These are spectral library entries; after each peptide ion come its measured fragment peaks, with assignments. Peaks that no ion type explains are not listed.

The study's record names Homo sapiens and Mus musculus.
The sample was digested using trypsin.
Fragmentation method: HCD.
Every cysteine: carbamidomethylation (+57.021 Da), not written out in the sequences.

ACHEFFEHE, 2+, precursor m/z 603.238
BEGIN PEAKS
[110.071 999] H immonium
[120.081 76] F immonium
[204.080 110] a2
[232.075 75] b2
[267.109 194] y2-H2O
[285.119 350] y2
[369.133 102] b3
[414.173 138] HEF internal
[478.699 54] y7-H2O++
[487.703 389] y7++
[498.175 118] b4
[561.235 129] y4
[567.715 140] y8++
[645.247 75] b5
[690.292 221] y5-H2O
[708.297 212] y5
[792.311 90] b6
[819.327 77] y6-H2O
[837.342 255] y6
[921.352 189] b7
[974.401 248] y7
END PEAKS
Match probability: 99%